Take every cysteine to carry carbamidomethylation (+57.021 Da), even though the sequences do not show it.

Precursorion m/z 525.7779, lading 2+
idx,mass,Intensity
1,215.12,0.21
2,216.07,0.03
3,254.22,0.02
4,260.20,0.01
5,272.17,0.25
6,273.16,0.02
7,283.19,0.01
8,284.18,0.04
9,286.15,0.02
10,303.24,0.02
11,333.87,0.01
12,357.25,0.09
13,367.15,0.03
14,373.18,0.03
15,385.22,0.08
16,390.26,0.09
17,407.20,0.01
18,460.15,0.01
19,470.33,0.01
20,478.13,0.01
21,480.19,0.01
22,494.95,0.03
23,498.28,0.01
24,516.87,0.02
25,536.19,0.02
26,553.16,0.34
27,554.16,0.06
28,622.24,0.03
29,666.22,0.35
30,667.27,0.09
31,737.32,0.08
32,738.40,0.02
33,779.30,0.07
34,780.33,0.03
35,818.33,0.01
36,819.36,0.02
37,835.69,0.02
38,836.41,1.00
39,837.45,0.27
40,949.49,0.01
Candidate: DVVDNTFIK
Certainty: 99%
Modified residues: none | Calculated monoisotopic mass: 1049.5393 Da | Error: +1.8 ppm | Share of listed intensity explained: 50% | Protein match: Putative aliphatic sulfonates-binding protein (ssuA, P40400) | Position in protein: 312-320 | Precursor neutral mass: 1049.541 Da
Peak assignments:
b2	215.12
y2	260.20
a3	286.15
y3-NH3	390.26
y5	622.24
y6	737.32
y6 13C	738.40
y7-NH3	819.36
y7	836.41
y7 13C	837.45

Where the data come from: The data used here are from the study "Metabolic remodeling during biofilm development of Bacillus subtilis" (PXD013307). The sample derives from Bacillus subtilis subsp. subtilis NCIB 3610 = ATCC 6051 = DSM 10. Sample details: strain: NCIB 3610; material: pellicle biofilm cells; time: 28 h. The digest was prepared with trypsin. For these spectra the fragmentation method was HCD. Expect fragment mass errors of up to 0.5 m/z.